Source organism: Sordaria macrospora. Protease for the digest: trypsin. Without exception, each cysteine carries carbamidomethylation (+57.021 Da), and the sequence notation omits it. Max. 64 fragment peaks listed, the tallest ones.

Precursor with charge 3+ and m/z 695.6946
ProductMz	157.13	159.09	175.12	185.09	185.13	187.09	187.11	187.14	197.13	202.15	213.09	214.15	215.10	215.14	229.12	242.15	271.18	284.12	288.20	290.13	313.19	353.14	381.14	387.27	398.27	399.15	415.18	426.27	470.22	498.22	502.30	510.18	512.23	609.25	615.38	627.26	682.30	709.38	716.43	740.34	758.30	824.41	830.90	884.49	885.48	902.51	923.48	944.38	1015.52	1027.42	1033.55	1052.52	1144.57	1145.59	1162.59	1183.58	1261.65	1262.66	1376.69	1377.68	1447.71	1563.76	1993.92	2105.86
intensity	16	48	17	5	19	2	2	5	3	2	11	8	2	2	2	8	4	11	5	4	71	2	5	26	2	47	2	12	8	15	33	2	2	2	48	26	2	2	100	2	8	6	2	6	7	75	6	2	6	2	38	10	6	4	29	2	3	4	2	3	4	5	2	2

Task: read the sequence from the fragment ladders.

A precursor at m/z 695.6946 with charge 3+ means a neutral mass of 2084.062 Da.

y ladder, read from the C-terminal end, beginning with water plus a proton (19.018):
y1 175.12: +156.10 = R
y2 288.20: +113.08 = L/I
y3 387.27: +99.07 = V
y4 502.30: +115.03 = D
y5 615.38: +113.08 = L/I
y6 716.43: +101.05 = T
y7 902.51: +186.08 = W
y8 1033.55: +131.04 = M
y9 1162.59: +129.04 = E
y10 1261.65: +99.06 = V
y11 1376.69: +115.04 = D
y12 1447.71: +71.02 = A
Delta mass, final y ion to intact peptide (MH+): 637.36 = an unassigned stretch

b-ion series, N-terminus onward, starting at 1.007 (a proton):
b2 185.13: +184.12 = a gap (could be A + L/I, in either order)
b3 313.19: +128.06 = Q
b4 426.27: +113.08 = L/I
b? 824.41: +398.14 = an unassigned stretch
b? 923.48: +99.07 = V
b? 1052.52: +129.04 = E
b? 1183.58: +131.06 = M

Joining the ladders at b 426.27 and y 1447.71: 212.10 = a gap (could be D + P, in either order)

Putting the steps together: [gap 184.12]QL[gap 212.10]ADVEMWTLDVLR. This is not a full sequence. Leu and Ile weigh the same, so both are written L.

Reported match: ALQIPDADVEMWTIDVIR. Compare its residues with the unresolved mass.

184.12: AL, 184.121 by calculation
212.10: PD, 212.080 by calculation
Whole peptide: calculated 2084.061 Da, measured 2084.062.

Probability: 99%
Peak assignments: y6 (716.43); y7 (902.51); b3 (313.19); y5 (615.38); Imm-W (159.09); internal PDAD (399.15); y8 (1033.55); y4 (502.30); y9 (1162.59); internal PDADVE (627.26); y3 (387.27); b2 (185.13); y1 (175.12); internal PDADV (498.22); b4 (426.27); internal PDA (284.12); internal PD (213.09); b10 (1052.52); internal LQ (242.15); internal LQ-CO (214.15); y7-NH3 (885.48); y8-H2O (1015.52); y9-H2O (1144.57); y7-H2O (884.49); b8 (824.41); b9 (923.48); internal TI-CO (187.14); internal PD-CO (185.09); y2 (288.20); y2-NH3 (271.18); y12 (1447.71); internal TI-H2O (197.13); y10 (1261.65); b11 (1183.58); a4 (398.27); internal VE (229.12); internal DV-CO (187.11); internal DV (215.10); y11 (1376.69); internal TI (215.14); internal ADVE (415.18)